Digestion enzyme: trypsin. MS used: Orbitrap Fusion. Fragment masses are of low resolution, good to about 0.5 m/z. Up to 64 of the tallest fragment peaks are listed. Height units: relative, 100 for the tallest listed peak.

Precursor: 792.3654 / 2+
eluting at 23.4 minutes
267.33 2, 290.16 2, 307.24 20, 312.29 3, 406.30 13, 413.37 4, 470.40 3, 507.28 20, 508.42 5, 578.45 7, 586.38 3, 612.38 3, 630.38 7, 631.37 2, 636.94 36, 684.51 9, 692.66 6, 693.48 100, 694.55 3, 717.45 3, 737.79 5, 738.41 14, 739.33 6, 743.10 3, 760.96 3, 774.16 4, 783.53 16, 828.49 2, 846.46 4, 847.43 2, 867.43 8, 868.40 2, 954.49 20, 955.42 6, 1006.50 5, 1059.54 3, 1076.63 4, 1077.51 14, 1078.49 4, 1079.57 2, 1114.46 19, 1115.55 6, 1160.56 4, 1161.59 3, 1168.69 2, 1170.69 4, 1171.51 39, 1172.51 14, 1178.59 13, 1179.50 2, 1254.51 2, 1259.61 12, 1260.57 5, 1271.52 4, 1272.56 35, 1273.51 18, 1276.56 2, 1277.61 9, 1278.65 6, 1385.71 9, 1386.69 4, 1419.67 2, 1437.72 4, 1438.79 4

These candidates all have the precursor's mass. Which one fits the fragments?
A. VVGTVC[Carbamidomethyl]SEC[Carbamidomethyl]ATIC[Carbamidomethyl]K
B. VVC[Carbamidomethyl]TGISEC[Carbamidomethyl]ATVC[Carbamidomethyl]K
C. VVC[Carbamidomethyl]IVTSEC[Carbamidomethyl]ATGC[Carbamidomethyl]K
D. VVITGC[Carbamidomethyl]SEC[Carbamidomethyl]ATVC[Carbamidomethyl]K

Best fit: D
Ion types: b and y; matched: 6 for A, 18 for B, 8 for C and 26 for D.

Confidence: 99%
Interpreted peaks: 290.16 = y2-NH3, 307.24 = y2, 312.29 = b3, 406.30 = y3, 413.37 = b4, 470.40 = b5, 507.28 = y4, 508.42 = y4 M+1, 578.45 = y5, 586.38 = y10²⁺, 612.38 = b6-H2O, 630.38 = b6, 631.37 = b6 M+1, 636.94 = y11²⁺, 684.51 = y12-H2O²⁺, 693.48 = y12²⁺, 717.45 = b7, 738.41 = y6, 739.33 = y6 M+1, 743.10 = y13²⁺, 783.53 = precursor-H2O²⁺, 828.49 = b8-H2O, 846.46 = b8, 847.43 = b8 M+1, 867.43 = y7, 868.40 = y7 M+1, 954.49 = y8, 955.42 = y8 M+1, 1006.50 = b9, 1059.54 = b10-H2O, 1077.51 = b10, 1078.49 = b10 M+1, 1114.46 = y9, 1115.55 = y9 M+1, 1160.56 = b11-H2O, 1171.51 = y10, 1172.51 = y10 M+1, 1178.59 = b11, 1179.50 = b11 M+1, 1254.51 = y11-H2O, 1259.61 = b12-H2O, 1260.57 = b12-H2O M+1, 1272.56 = y11, 1273.51 = y11 M+1, 1277.61 = b12, 1278.65 = b12 M+1, 1385.71 = y12, 1386.69 = y12 M+1, 1419.67 = b13-H2O, 1437.72 = b13, 1438.79 = b13 M+1